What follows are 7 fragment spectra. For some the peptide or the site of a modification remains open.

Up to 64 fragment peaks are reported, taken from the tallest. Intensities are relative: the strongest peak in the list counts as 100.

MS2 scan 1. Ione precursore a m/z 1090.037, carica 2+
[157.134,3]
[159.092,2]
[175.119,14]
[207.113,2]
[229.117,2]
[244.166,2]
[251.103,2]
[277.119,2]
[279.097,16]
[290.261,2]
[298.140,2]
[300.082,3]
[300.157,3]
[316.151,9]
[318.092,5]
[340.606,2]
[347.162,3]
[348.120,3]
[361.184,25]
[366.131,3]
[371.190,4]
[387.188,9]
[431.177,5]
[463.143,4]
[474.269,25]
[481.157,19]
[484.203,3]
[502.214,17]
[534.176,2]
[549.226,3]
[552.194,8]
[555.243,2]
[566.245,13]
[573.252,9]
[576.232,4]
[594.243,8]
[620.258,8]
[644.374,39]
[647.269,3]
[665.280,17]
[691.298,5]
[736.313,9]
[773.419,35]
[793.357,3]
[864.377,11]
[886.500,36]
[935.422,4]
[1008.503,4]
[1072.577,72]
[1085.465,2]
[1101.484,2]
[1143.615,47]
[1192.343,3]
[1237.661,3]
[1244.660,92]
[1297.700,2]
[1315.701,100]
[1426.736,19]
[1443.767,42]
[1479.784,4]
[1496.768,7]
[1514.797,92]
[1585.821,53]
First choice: YDSDLAAQATAWIEGILGER (confidence 0.99)
Modifications: none; Formula: C96H147N25O33; Source protein: Transgelin (NEMVEDRAFT_v1g161196, A7RPC0)
Ions assigned: 1315.701 is y12 | 1244.660 is y11 | 1514.797 is y14 | 1072.577 is y9 | 1585.821 is y15 | 1143.615 is y10 | 1443.767 is y13 | 644.374 is y6 | 886.500 is y8 | 773.419 is y7 | 474.269 is y4 | 361.184 is y3 | 1426.736 is y13-NH3 | 481.157 is b4 | 665.280 is b6 | 279.097 is b2 | 175.119 is y1 | 566.245 is a5 | 864.377 is b8 | 736.313 is b7 | 316.151 is int(SDL) | 387.188 is int(SDLA) | 594.243 is b5 | 1496.768 is y14-H2O | 318.092 is int(DSD) | 431.177 is int(DSDL) | 371.190 is int(DLAA) | 1008.503 is y19 2+ | 935.422 is b9 | 576.232 is b5-H2O | 463.143 is b4-H2O | 348.120 is b3-H2O | 647.269 is b6-H2O | 366.131 is b3 | 300.157 is int(DLA) | 300.082 is int(DSD-H2O) | 1297.700 is y12-H2O | 298.140 is int(SDL-H2O) | 159.092 is W immonium | 229.117 is int(DL) | 251.103 is a2

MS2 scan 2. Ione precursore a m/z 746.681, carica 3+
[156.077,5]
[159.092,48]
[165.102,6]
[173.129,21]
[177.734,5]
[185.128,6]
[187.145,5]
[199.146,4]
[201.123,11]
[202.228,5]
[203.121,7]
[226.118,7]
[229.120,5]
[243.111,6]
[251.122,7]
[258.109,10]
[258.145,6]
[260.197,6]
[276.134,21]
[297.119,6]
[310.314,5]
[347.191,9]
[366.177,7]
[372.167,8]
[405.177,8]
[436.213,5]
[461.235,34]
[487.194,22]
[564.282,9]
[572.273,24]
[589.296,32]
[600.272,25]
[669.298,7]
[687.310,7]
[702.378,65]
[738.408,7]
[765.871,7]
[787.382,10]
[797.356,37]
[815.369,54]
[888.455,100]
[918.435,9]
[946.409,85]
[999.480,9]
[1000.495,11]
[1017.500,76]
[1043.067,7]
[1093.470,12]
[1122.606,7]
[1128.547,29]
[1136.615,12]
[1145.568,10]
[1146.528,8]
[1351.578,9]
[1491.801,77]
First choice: no reliable match

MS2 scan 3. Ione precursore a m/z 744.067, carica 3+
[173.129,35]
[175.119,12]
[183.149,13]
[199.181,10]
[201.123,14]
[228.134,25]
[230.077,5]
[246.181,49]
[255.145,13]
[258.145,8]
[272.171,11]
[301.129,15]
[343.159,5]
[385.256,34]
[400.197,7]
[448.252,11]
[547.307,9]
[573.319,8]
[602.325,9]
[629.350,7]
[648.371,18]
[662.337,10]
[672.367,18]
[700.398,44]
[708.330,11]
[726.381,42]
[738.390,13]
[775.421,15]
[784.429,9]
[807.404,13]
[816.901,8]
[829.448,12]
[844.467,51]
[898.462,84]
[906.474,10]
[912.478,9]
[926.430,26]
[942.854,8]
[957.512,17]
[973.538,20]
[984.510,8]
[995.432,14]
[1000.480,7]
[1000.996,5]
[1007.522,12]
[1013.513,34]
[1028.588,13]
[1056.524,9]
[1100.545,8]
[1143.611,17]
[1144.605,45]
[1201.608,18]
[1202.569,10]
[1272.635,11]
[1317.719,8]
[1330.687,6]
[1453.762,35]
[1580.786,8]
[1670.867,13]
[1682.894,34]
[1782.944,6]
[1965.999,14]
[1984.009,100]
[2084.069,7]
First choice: none found

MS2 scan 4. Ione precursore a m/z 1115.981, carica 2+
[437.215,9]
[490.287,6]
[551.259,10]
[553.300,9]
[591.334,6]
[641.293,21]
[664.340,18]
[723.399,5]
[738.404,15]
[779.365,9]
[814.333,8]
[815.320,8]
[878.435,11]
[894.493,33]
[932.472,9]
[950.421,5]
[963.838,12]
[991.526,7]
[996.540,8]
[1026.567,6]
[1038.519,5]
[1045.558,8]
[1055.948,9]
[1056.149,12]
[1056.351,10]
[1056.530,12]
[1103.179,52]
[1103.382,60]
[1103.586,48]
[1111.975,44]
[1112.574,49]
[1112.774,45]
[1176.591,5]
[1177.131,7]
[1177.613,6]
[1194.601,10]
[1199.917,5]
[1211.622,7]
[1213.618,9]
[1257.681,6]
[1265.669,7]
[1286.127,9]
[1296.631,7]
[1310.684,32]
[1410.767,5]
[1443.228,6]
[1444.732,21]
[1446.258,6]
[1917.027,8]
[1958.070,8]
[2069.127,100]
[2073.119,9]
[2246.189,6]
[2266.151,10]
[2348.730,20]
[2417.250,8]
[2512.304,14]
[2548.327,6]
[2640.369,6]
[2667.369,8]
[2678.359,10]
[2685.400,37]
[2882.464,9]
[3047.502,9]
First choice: unknown

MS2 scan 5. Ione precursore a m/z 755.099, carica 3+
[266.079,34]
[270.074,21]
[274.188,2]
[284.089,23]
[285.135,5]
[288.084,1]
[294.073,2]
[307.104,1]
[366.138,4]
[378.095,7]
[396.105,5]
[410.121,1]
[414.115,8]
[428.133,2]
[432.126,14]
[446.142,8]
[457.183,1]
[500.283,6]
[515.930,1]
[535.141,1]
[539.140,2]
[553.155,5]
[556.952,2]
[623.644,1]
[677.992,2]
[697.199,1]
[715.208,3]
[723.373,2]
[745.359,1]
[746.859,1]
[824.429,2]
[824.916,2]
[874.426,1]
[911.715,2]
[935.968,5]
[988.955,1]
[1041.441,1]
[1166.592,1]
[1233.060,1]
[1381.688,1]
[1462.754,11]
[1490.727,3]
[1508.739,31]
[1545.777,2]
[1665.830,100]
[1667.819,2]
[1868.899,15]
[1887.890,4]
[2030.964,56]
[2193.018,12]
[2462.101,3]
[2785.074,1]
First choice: unassigned

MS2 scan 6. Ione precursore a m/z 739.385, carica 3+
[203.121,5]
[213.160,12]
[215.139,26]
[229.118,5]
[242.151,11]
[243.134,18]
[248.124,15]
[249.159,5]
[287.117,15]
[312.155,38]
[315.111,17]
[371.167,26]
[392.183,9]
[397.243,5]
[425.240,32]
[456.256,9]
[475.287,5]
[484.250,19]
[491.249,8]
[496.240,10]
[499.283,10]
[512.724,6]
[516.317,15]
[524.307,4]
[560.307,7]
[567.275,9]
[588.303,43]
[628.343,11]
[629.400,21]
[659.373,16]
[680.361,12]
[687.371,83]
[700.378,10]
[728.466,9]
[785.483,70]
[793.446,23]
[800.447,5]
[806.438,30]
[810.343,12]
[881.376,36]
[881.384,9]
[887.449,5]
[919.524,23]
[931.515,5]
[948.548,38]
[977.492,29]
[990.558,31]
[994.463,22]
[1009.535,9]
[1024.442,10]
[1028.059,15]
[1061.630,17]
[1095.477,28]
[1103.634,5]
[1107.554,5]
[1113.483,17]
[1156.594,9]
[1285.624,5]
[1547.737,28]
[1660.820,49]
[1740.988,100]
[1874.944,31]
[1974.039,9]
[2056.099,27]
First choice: ELVTLLFDEFSETLFEKR (confidence 0.85)
Modifications: none; Formula: C103H158N22O32; Source protein: Uncharacterized protein (NEMVEDRAFT_v1g115992, A7SF17)
Ions assigned: 1660.820 is y13 | 425.240 is b4-H2O | 1874.944 is y15 | 1547.737 is y12 | 215.139 is a2 | 793.446 is y6 | 243.134 is b2 | 1009.535 is y8 | 1156.594 is y9 | 1974.039 is y16 | 1285.624 is y10 | 931.515 is b8 | 887.449 is y14 2+

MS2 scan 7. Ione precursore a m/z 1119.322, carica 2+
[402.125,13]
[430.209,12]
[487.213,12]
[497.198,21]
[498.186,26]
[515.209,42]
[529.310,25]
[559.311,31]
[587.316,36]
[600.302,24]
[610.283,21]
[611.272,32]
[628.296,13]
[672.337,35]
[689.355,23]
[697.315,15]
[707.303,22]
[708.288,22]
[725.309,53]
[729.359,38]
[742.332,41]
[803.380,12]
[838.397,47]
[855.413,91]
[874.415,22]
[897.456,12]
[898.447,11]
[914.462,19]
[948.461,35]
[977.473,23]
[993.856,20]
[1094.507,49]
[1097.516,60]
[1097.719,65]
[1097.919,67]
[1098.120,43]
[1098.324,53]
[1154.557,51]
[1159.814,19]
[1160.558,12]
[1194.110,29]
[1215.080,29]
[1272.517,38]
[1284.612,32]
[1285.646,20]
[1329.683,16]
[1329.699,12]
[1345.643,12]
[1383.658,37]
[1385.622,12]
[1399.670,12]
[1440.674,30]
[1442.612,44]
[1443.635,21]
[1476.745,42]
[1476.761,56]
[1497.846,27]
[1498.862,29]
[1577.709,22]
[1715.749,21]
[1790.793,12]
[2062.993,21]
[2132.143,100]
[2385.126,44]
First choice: unknown

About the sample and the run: Sampled organism(s): Nematostella vectensis. Digestion: trypsin. MS/MS acquired on Q Exactive. Note that fragments of known charge are reported as if singly charged.